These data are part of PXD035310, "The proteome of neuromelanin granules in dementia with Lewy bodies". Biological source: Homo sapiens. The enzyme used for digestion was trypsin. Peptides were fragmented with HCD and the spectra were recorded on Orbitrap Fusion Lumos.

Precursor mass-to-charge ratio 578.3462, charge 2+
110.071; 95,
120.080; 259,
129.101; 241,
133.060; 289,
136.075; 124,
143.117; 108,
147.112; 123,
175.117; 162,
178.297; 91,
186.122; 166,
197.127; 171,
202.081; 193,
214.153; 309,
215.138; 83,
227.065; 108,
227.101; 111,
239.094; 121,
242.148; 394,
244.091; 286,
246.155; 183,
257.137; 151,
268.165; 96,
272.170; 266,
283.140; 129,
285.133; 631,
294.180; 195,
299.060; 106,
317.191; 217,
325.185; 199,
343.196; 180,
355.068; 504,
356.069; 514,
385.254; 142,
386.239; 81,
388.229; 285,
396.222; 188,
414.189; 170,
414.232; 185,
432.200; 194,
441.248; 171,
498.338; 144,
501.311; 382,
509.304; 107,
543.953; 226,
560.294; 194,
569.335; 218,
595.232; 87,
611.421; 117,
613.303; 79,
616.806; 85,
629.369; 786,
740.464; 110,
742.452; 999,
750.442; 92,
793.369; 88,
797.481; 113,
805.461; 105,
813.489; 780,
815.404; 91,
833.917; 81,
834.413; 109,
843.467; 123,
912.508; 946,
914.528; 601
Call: AGLTALQLAAAR (99%)
Modifications: none | Molecular formula: C50H90N16O15 | Monoisotopic mass: 1154.6772 Da | Precursor mass error: +0.6 ppm | Matched intensity: 44% | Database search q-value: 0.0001 | Source protein: Ankyrin repeat domain-containing protein 63 (ANKRD63, C9JTQ0) | Taxon: Homo sapiens | Order taken from the database: A1-L3
Annotated peaks:
742.452: y7
629.369: y6
813.489: y8
914.528: y9
242.148: b3
501.311: y5
214.153: a3
388.229: y4
569.335: parent-H2O++
317.191: y3
325.185: b4-H2O
396.222: b5-H2O
414.232: b5
246.155: y2
343.196: b4
197.127: internal LT-H2O
175.117: y1
509.304: b6-H2O
750.442: b8-H2O
215.138: internal LT
386.239: a5